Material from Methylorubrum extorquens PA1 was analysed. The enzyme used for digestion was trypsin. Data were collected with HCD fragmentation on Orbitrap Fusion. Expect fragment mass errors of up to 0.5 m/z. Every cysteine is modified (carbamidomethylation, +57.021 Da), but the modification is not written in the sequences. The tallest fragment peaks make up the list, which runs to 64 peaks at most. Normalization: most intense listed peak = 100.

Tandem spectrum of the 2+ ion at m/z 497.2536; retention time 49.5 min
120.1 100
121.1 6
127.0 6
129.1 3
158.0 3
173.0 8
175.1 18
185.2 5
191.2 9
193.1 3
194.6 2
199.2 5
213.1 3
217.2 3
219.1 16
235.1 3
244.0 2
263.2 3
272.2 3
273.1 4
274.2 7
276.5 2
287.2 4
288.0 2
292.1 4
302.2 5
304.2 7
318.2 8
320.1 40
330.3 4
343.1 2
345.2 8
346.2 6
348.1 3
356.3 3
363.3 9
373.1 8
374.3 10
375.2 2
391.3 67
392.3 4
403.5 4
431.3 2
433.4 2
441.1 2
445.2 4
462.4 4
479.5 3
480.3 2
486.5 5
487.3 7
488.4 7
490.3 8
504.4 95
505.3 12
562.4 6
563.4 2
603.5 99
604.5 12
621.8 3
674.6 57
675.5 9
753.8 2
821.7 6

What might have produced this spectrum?
GDFAVLSER (very high)

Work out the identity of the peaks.
120.1 [immonium F]; 173.0 [b2]; 175.1 [y1]; 287.2 [y2-NH3]; 292.1 [a3]; 304.2 [y2]; 320.1 [b3]; 363.3 [a4]; 374.3 [y3-NH3]; 375.2 [y3-NH3 M+1]; 391.3 [y3 or b4]; 487.3 [y4-NH3]; 490.3 [b5]; 504.4 [y4]; 505.3 [y4 M+1]; 603.5 [y5]; 604.5 [y5 M+1]; 674.6 [y6]; 675.5 [y6 M+1]

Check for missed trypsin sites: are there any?
No site was missed.

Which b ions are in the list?
b2, b3 and b5.